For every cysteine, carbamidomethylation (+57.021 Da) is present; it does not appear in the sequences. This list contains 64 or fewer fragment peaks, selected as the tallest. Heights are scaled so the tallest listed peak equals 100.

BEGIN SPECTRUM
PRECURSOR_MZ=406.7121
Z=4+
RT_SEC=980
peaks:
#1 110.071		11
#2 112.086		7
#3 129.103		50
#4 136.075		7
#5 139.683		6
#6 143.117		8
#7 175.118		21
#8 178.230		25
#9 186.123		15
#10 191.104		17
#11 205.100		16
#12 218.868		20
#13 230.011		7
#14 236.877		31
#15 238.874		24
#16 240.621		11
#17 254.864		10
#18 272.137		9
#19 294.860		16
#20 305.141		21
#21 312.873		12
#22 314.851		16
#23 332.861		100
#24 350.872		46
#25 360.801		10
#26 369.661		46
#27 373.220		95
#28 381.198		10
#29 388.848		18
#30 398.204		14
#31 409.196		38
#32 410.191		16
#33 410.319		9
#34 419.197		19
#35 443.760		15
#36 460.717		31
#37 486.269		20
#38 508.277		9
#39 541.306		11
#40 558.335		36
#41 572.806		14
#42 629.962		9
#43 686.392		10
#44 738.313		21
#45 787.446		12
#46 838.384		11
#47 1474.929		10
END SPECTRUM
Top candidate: RDHAEEVTQGKPTR (99%)
Modified residues: none | Theoretical neutral mass: 1622.8125 Da | Backbone bonds with an ion: 10 of 13 | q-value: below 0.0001 | From protein: Mediator of DNA damage checkpoint protein 1 (Mdc1, Q5PSV9) | Protein's organism: Mus musculus | Observed mass: 1622.819 Da | Residues whose order the peaks leave open: R1-D2, G10-K11, P12-T13
Explained peaks: [(110.071, "Imm-H"), (112.086, "Imm-R-17"), (175.118, "y1"), (186.123, "int GK"), (205.100, "b3(2+)"), (240.621, "b4(2+)"), (272.137, "b2"), (305.141, "b5(2+)"), (369.661, "b6(2+)"), (373.220, "y3"), (381.198, "a3"), (409.196, "b3"), (410.191, "b7-18(2+)"), (419.197, "b7(2+)"), (443.760, "y8(2+)"), (460.717, "b8-18(2+)"), (508.277, "y9(2+)"), (541.306, "y5-17"), (558.335, "y5"), (572.806, "y10(2+)"), (686.392, "y6"), (738.313, "b6"), (787.446, "y7")]

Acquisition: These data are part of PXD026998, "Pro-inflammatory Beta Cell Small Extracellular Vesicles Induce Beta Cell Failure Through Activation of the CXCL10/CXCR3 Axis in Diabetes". The sample was obtained from Mus musculus. The proteins were cleaved with trypsin. The mass spectrometer used was Orbitrap Fusion Lumos, with HCD as the fragmentation method.